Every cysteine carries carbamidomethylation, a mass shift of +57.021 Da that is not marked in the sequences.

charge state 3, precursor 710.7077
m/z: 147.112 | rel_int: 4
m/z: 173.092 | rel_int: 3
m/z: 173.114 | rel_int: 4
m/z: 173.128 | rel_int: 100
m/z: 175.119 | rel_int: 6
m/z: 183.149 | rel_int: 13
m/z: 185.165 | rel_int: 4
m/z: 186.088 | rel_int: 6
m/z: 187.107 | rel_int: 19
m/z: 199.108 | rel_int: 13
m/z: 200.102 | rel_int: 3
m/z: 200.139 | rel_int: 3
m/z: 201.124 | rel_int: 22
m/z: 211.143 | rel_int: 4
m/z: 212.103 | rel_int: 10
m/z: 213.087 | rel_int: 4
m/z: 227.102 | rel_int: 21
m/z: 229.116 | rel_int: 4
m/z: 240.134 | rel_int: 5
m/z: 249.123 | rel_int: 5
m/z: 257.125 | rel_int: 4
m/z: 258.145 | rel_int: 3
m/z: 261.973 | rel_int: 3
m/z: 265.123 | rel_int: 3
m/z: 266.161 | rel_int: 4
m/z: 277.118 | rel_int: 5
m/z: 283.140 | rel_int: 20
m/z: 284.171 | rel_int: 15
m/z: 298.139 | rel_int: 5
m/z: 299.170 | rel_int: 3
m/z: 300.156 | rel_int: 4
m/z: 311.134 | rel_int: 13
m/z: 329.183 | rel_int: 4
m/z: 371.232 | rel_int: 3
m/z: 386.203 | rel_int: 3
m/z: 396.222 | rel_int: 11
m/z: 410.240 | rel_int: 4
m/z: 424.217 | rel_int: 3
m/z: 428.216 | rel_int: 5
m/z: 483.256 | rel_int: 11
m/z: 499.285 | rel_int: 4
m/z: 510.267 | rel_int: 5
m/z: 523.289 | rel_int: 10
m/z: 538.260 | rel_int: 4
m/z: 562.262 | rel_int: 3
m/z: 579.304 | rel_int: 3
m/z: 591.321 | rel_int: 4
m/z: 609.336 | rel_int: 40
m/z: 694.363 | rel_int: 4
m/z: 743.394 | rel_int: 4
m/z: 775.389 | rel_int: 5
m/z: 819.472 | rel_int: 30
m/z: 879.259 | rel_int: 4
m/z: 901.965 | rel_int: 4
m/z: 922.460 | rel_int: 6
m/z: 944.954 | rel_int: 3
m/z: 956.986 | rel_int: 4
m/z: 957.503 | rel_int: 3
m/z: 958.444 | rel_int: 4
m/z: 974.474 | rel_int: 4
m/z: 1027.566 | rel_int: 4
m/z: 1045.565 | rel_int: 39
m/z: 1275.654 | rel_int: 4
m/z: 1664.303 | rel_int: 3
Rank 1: SIQGAALDVTEPEPLPLDHK
Posterior probability: 99%
Modified residues: none; Intensity explained: 64%; Cleavages seen: 10 of 19; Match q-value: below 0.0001; Precursor neutral mass: 2129.101 Da
Matched peaks: 147.112 y1, 173.128 a2, 183.149 int(PL-CO), 186.088 int(QG), 199.108 int(EP-CO), 200.102 y3^2, 201.124 b2, 211.143 int(PL), 227.102 int(EP), 229.116 int(LD), 257.125 int(QGA), 266.161 y2-H2O, 284.171 y2, 299.170 int(IQG), 300.156 int(ALD), 329.183 b3, 386.203 b4, 410.240 y7^2, 510.267 b6-H2O, 523.289 y9^2, 591.321 y5-H2O, 609.336 y5, 819.472 y7, 956.986 y18-NH3^2, 1027.566 y9-H2O, 1045.565 y9, 1275.654 y11

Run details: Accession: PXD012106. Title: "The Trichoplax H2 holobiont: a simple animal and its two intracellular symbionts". This one is from Trichoplax sp. H2. Metaproteomics of whole Trichoplax H2 animals hosting two intracellular bacterial symbionts. Pooled samples of 10 or 30 individuals were analysed to characterise symbiont physiology. No experimental contrast between conditions is designed. Proteins were cut into peptides with trypsin. Acquisition details: instrument Q Exactive, fragmentation HCD.